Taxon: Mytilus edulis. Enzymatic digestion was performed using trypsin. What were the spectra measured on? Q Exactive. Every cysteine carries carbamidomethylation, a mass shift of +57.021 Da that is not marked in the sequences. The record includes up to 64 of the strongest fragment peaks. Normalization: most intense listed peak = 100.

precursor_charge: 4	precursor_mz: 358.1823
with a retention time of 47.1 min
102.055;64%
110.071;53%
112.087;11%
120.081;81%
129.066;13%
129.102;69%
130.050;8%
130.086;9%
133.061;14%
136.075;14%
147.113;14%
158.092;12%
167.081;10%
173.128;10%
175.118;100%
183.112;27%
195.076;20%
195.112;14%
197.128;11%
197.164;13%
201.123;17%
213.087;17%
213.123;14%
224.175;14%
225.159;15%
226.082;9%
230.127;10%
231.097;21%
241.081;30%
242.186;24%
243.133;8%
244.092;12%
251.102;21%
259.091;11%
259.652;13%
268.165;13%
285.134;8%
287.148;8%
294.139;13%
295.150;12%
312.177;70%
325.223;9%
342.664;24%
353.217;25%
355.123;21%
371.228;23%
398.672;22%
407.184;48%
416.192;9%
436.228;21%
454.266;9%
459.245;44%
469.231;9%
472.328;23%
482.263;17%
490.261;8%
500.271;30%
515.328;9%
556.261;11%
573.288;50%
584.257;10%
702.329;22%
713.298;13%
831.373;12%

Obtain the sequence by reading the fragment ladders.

The precursor sits at m/z 358.1823 with charge 4+, so the neutral mass is 1428.700 Da.

y ladder, starting at 19.018 for water plus a proton, read from the C-terminus:
y1 175.118: +156.100 = R
y2 312.177: +137.059 = H
y3 459.245: +147.068 = F
y4 573.288: +114.043 = N
y5 702.329: +129.041 = E
y6 831.373: +129.044 = E
Step from the last y ion to MH+: 598.33 = an open gap

Beginning at a proton (1.007), read the b ions from the N-terminus:
b2 242.186: +241.179 = a gap, perhaps K + L/I
b3 371.228: +129.042 = E
b4 500.271: +129.043 = E

Across the two ladders, b 500.271 to the complement of y 831.373: 99.07 = V

From these steps alone: [241.179 Da]EEVEENFHR.

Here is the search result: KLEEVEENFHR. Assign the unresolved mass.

241.179 = KL (calculated 241.179)
Total: 1428.700 Da calculated, 1428.700 Da from the precursor.

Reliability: 99%
Fragment matches: imm E (102.055); imm H (110.071); imm R-NH3 (112.087); imm F (120.081); y1-NH3 (158.092); y1 (175.118); b2-H2O (224.175); b2-NH3 (225.159); int EN-H2O (226.082); y3^2 (230.127); int EE-CO (231.097); int EE-H2O (241.081); b2 (242.186); int LE (243.133); int EN (244.092); int EE (259.091); int FH (285.134); y4^2 (287.148); y2-NH3 (295.150); y2 (312.177); y5-H2O^2 (342.664); b3-H2O (353.217); b3 (371.228); y6-H2O^2 (407.184); y6^2 (416.192); y3 (459.245); b4-H2O (482.263); b4 (500.271); y4-NH3 (556.261); y4 (573.288); y5 (702.329); y6 (831.373)